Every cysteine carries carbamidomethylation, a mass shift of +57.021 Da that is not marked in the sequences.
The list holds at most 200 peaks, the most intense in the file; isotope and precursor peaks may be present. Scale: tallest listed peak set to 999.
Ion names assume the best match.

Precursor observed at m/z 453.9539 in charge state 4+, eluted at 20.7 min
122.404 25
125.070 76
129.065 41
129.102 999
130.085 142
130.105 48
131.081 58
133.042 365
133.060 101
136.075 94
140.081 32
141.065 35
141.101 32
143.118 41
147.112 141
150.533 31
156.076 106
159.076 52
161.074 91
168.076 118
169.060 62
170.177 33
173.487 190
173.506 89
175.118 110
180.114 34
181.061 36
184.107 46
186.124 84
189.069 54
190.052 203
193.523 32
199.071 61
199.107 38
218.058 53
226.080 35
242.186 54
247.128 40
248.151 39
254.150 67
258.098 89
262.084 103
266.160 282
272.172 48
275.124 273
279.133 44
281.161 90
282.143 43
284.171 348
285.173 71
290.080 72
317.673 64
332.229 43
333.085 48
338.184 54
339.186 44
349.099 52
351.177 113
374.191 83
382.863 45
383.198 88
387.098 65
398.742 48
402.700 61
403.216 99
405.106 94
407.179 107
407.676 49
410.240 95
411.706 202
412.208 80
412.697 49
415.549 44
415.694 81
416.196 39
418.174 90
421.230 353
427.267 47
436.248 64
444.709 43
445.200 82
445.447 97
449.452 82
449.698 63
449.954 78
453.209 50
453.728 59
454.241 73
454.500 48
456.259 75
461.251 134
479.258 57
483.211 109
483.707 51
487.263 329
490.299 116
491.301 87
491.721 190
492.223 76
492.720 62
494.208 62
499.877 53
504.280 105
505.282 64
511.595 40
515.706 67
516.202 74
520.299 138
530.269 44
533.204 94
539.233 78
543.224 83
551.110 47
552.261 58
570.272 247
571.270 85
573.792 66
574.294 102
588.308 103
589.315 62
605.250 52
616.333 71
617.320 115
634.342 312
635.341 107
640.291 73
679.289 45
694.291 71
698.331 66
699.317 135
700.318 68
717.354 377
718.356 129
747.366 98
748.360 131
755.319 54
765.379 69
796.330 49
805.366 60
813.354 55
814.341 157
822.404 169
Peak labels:
147.11: y1 +K
284.17: y2 +H
421.23: y3 +H
520.30: y4 +V
634.34: y5 +N
317.67: y5++
765.38: y6 +M
383.20: y6++
822.40: y7 +G
411.71: y7++
491.72: y8++ +C
427.27: b4
129.10: y1-H2O
130.09: y1-NH3
266.16: y2-H2O
617.32: y5-NH3
748.36: y6-NH3
483.21: y8-NH3++
605.25: y10-NH3++
168.08: b2-H2O
169.06: b2-NH3
281.16: b3-H2O
282.14: b3-NH3
410.24: b4-NH3
570.27: b5-NH3
698.33: b6-H2O
699.32: b6-NH3
813.35: b7-H2O
814.34: b7-NH3
407.18: b7-H2O++
407.68: b7-NH3++
515.71: b9-H2O++
516.20: b9-NH3++
449.45: parent-H2O++++
449.70: parent-NH3++++
333.09: int(DCG)
349.10: int(CGM)
351.18: int(NVH)
374.19: int(VHH)
387.10: int(CED-H2O)
405.11: int(CED)
418.17: int(KCE)
533.20: int(KCED)
133.04: C(cam) immonium
130.11: y1-H2O iso1
285.17: y2 iso1
412.21: y7++ iso1
449.95: parent-NH3++++ iso1
492.22: y8++ iso1
492.72: y8++ iso2
635.34: y5 iso1
700.32: b6-NH3 iso1
Candidates:
#1 QGLKCEDCGMNVHHK | very high, 99%
Molecular formula: C72H117N25O24S3
Error: -0.0 ppm
Matched intensity: 51%
Bonds covered: 9 of 14
Organism: Mus musculus
Measured neutral mass: 1811.786 Da

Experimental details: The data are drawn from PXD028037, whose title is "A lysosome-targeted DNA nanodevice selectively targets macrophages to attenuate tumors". Origin (species): Mus musculus. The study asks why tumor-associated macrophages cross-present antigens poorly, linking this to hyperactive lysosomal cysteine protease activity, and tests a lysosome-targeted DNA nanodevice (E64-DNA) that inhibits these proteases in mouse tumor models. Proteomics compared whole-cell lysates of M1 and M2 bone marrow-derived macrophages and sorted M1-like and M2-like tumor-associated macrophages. The protease used was trypsin. MS instrument: Orbitrap Fusion Lumos | fragmentation: HCD.